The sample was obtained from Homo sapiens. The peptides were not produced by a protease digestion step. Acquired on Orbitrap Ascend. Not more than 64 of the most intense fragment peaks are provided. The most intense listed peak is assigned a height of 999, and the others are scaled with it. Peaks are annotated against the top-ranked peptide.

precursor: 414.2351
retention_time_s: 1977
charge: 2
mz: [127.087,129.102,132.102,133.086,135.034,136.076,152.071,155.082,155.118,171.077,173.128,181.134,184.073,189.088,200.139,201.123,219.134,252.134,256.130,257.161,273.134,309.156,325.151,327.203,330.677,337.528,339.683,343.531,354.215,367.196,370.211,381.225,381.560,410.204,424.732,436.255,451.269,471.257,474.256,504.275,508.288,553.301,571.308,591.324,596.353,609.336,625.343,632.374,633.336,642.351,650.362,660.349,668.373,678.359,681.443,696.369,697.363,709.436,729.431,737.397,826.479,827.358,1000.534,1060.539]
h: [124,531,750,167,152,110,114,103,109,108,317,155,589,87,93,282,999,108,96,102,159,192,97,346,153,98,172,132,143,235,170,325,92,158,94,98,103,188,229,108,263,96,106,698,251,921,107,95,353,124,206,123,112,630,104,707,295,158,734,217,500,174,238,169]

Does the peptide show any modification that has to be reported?
No modification to report.

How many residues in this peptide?
9 amino acid residues.

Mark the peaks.
132.10	y1 +L
219.13	y2 +S
474.26	y5 +PGT
571.31	y6 +P
200.14	b2 +KA
257.16	b3 +G
354.22	b4 +P
451.27	b5 +P
508.29	b6 +G
609.34	b7 +T
696.37	b8 +S
201.12	y2-H2O
553.30	y6-H2O
591.32	b7-H2O
678.36	b8-H2O
339.68	b8-H2O(2+)
668.37	a8
252.13	int GPP
256.13	int PGT
309.16	int GPPG

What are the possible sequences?
- KAGPPGTSL, probability 0.99